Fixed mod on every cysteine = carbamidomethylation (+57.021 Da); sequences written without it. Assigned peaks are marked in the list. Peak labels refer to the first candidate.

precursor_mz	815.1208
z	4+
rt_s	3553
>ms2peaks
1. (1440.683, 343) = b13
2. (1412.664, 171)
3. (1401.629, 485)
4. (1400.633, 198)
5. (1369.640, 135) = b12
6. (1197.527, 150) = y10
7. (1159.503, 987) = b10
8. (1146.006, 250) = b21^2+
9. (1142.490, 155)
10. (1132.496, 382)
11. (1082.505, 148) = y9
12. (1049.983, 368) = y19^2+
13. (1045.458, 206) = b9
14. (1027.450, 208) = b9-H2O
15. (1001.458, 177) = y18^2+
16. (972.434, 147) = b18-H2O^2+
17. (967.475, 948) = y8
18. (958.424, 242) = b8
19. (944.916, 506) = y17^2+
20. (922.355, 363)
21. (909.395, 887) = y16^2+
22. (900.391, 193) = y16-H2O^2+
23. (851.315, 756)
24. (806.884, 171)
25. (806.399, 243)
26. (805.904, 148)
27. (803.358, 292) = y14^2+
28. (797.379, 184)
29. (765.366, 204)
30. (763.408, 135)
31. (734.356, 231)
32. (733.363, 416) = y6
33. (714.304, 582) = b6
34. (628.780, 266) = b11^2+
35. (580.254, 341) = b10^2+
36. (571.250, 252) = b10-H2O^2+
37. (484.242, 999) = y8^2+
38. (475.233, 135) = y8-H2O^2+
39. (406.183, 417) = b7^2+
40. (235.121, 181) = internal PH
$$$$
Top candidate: PERDSEPFSNPLAPDGHDVDDPHSFHQSK (prob. 90%)
Modifications: none
Elemental formula: C140H201N41O50
Theoretical neutral mass: 3256.4446 Da
Mass error: +2.9 ppm
Share of listed intensity explained: 72%
Bonds covered: 13 of 28
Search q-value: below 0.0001
Source protein: Protein Red (IK, Q13123)
Protein positions: 2-30

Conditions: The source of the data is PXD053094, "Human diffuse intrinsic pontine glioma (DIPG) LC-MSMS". Organism of origin: Homo sapiens. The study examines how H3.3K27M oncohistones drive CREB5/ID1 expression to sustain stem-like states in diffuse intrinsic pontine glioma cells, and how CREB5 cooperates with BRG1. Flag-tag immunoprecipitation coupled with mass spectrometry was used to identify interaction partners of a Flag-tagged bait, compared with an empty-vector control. Sample details: material: anti-Flag immunoprecipitate from whole-cell lysate; extract: Flag affinity pull-down, SDS-PAGE gel bands. Proteolytic enzyme: trypsin. Fragmentation: HCD; instrument: Q Exactive HF.